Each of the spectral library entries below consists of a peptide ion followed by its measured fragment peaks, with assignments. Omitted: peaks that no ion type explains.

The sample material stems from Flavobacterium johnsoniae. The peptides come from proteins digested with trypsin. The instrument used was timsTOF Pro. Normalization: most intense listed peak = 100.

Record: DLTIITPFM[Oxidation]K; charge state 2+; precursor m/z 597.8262
BEGIN PEAKS
#1 [229.117,14] [b2]
#2 [312.155,59] [b3-H2O]
#3 [330.163,20] [b3]
#4 [474.767,12] [y8-H2O²⁺]
#5 [538.267,65] [y4]
#6 [639.315,80] [y5]
#7 [752.398,100] [y6]
#8 [966.529,22] [y8]
END PEAKS
Chance of being right: 0.99

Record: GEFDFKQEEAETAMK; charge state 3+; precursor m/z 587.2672
BEGIN PEAKS
#1 [450.236,31] [y4]
#2 [579.286,19] [y5]
#3 [582.790,34] [y10²⁺]
#4 [647.804,92] [y11-NH3²⁺]
#5 [650.323,18] [y6]
#6 [656.325,47] [y11²⁺]
#7 [981.429,31] [b8]
#8 [1036.455,27] [y9]
#9 [1555.700,86] [y13-H2O]
#10 [1573.733,100] [y13]
END PEAKS
Chance of being right: 0.99

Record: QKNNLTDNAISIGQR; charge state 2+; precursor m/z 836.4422
BEGIN PEAKS
#1 [360.197,4] [y3]
#2 [485.244,2] [b4]
#3 [560.313,5] [y5]
#4 [598.326,5] [b5]
#5 [673.409,3] [y6]
#6 [772.420,2] [y14²⁺]
#7 [796.404,2] [b7-H2O]
#8 [827.437,13] [parent-H2O²⁺]
#9 [1074.559,3] [y10]
#10 [1095.549,1] [b10-NH3]
#11 [1112.586,2] [b10]
#12 [1301.700,1] [y12]
#13 [1671.877,100] [parent]
END PEAKS
Chance of being right: 0.99